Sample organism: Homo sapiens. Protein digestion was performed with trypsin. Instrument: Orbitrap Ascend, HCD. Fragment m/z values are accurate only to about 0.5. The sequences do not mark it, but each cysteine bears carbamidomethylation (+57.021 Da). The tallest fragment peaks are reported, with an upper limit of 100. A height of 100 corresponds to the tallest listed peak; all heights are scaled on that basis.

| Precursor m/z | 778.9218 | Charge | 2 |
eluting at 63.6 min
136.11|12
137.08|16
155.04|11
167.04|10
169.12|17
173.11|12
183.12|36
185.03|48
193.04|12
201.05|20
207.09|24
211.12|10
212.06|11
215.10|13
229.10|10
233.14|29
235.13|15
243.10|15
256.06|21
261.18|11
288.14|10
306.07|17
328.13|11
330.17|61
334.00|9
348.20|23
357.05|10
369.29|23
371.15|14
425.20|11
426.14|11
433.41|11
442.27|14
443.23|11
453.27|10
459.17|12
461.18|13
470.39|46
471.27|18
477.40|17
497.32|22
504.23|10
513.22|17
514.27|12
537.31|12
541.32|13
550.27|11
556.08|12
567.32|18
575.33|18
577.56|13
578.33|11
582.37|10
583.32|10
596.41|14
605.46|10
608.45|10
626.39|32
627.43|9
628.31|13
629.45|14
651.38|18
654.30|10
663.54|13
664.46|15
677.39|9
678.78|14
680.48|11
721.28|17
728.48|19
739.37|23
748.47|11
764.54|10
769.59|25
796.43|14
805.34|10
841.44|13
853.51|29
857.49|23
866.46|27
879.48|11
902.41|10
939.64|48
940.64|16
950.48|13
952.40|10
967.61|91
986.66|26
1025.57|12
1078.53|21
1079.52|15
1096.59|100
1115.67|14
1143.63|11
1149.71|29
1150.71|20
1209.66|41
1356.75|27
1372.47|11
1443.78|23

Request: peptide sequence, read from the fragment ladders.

Charge 2+ and m/z 778.9218 put the neutral mass of the precursor at 1555.829 Da.

y series read C-terminus first; origin at water plus a proton (19.018):
y 155.04: +136.02 = an open gap
y 256.06: +101.02 = T
y 369.29: +113.23 = L/I
y 497.32: +128.03 = K/Q
y 626.39: +129.07 = E
y 739.37: +112.98 = L/I
y 853.51: +114.14 = N
y 967.61: +114.10 = N
y 1096.59: +128.98 = E
y 1209.66: +113.07 = L/I
y 1356.75: +147.09 = F
y 1443.78: +87.03 = S
From the last y ion to the whole peptide (MH+): 113.06 = L/I

Here is the b series, read from the N-terminus and starting from a proton (1.007):
b2 201.05: +200.04 = tentatively A + E, or L/I + S, or T + V, order unknown
b3 348.20: +147.15 = F
b4 461.18: +112.98 = L/I

The steps fix LSFLENNLE(K/Q)LT{136.02}, where a mass stands for residues that they leave open. L is written for L/I.

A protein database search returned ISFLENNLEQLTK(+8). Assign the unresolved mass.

K(+8) accounts for the 136.02 gap (calc. 136.109).
Calculated mass 1555.834 Da; observed 1555.829 Da.

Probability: 0.99
Peaks accounted for: 155.04 -> y1, 173.11 -> a2, 183.12 -> b2-H2O, 201.05 -> b2, 256.06 -> y2, 330.17 -> b3-H2O, 348.20 -> b3, 369.29 -> y3, 461.18 -> b4, 497.32 -> y4, 605.46 -> y10^2+, 626.39 -> y5, 627.43 -> y5 isotope, 739.37 -> y6, 853.51 -> y7, 950.48 -> y8-NH3, 967.61 -> y8, 1078.53 -> y9-H2O, 1096.59 -> y9, 1209.66 -> y10, 1356.75 -> y11, 1443.78 -> y12